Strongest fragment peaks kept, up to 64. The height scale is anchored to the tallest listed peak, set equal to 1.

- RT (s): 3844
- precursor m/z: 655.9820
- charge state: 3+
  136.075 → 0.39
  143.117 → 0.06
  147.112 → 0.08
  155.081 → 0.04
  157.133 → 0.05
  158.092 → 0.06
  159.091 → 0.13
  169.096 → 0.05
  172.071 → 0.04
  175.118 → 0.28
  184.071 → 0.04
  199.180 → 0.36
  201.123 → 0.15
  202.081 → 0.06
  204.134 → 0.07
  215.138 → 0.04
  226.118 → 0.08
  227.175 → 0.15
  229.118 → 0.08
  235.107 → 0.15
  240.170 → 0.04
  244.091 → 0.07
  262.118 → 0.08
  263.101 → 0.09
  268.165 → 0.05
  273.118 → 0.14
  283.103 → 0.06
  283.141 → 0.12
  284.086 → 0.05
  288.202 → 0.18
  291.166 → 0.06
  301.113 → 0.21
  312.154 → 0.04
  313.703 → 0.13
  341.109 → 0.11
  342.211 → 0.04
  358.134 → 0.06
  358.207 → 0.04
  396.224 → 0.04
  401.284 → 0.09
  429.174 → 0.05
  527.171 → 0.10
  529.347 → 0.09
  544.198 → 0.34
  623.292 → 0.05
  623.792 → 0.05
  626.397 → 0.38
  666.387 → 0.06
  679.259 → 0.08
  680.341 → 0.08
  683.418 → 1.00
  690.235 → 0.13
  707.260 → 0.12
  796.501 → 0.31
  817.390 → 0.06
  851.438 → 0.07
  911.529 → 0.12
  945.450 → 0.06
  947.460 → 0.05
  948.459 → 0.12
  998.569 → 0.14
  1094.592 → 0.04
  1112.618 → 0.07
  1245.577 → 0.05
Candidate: (cam)-NEGADYFNSDIGPQILR (65%) or NE(cam)GADYFNSDIGPQILR (15%)
Taxon: Phaeodactylum tricornutum | Observed mass: 1964.924 Da
Fragment matches, assuming the first:
136.075: imm(Y)
155.081: GP internal
158.092: y1-NH3
172.071: b1
175.118: y1
184.071: NS-H2O internal
199.180: IL-CO internal
201.123: DI-CO internal
202.081: NS internal
226.118: PQ internal
227.175: IL internal
229.118: DI internal
244.091: GAD internal
262.118: FN internal
268.165: IGP internal
273.118: a2
283.103: b2-H2O
283.141: GPQ internal
284.086: b2-NH3
288.202: y2
301.113: b2
313.703: y5++
341.109: b3-NH3
342.211: y6++
358.134: b3
396.224: IGPQ internal
401.284: y3
429.174: b4
527.171: b5-NH3
529.347: y4
544.198: b5
626.397: y5
666.387: y6-NH3
683.418: y6
690.235: b6-NH3
707.260: b6
796.501: y7
911.529: y8
998.569: y9
1094.592: y10-H2O

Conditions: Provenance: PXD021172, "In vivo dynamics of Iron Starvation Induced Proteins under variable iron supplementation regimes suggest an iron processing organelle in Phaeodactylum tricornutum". Species: Phaeodactylum tricornutum. Proteins were digested with trypsin. What were the spectra measured on? Q Exactive Plus.